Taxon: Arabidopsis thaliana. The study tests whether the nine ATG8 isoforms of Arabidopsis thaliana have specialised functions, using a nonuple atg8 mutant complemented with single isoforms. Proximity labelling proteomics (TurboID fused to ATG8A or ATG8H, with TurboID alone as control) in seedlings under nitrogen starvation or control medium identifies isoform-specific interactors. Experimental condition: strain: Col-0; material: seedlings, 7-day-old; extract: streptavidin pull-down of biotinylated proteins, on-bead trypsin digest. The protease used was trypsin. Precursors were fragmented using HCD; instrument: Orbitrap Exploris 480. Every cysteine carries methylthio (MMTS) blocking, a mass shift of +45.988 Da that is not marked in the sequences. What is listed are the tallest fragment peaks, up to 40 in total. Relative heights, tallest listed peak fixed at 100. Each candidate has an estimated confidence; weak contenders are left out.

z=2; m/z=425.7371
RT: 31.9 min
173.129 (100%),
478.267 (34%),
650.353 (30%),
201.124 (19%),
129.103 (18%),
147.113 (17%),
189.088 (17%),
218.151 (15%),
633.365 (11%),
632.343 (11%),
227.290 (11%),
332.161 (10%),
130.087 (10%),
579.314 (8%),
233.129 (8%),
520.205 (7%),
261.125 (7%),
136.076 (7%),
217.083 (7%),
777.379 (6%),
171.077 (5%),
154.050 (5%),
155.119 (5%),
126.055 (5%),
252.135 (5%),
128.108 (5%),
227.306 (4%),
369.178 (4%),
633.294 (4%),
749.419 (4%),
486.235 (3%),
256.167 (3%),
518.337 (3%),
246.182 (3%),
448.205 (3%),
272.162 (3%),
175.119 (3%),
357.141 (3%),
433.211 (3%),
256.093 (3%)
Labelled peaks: a2 = 173.129; y4 = 478.267; y6 = 650.353; b2 = 201.124; y1-H2O = 129.103; y1 = 147.113; y2 = 218.151; y6-H2O = 632.343; internal PYA = 332.161; y1-NH3 = 130.087; y5 = 579.314; internal PY-CO = 233.129; internal PY = 261.125; Y immonium = 136.076; y7 = 749.419; b3 = 272.162; internal ATPY = 433.211
Candidate sequences:
1. TVATPYAK | high, 99%
Modifications: none | Molecular formula: C39H63N9O12 | Precursor error: +0.0 ppm | Matched intensity: 71% | Precursor neutral mass: 849.460 Da